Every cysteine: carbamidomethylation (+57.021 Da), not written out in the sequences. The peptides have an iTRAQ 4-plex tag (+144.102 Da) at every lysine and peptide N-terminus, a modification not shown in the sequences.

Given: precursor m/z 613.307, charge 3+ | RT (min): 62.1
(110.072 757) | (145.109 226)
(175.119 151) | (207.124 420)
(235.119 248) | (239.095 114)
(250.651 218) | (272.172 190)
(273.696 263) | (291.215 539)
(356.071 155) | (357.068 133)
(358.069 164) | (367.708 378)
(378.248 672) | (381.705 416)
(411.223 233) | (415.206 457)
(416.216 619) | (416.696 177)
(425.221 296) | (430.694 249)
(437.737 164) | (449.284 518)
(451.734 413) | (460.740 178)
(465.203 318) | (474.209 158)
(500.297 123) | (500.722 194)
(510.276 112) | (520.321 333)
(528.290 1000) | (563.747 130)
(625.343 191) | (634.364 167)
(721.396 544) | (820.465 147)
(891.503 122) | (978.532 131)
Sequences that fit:
1. SNS[+79.9663]LPHSAVSNAASK (55%)
2. S[+79.9663]NSLPHSAVSNAASK (40%)
The site of the modification is ambiguous.
Annotated peaks (first sequence): 528.290 is b4-H3PO4 | 110.072 is H immonium | 378.248 is y2 | 721.396 is y6 | 291.215 is y1 | 449.284 is y3 | 415.206 is b3-H3PO4 | 207.124 is internal-PH-CO | 381.705 is b6-H3PO4 2+ | 520.321 is y4 | 465.203 is b7-H2O 2+ | 425.221 is b7-H3PO4 2+ | 430.694 is b6 2+ | 235.119 is internal-PH | 145.109 is intact tag | 500.722 is b8-H2O 2+ | 625.343 is b5-H3PO4 | 460.740 is b8-H3PO4 2+ | 634.364 is y5 | 437.737 is y8-NH3 2+ | 474.209 is b7 2+ | 820.465 is y7 | 978.532 is y9 | 891.503 is y8 | 510.276 is b9-H3PO4 2+

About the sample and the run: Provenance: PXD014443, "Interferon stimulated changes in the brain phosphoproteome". Source species: Mus musculus. Sample details: material: primary astrocytes; extract: singly phosphorylated peptides; fraction: 2. The proteins had been digested by trypsin. Spectra were acquired on Q Exactive.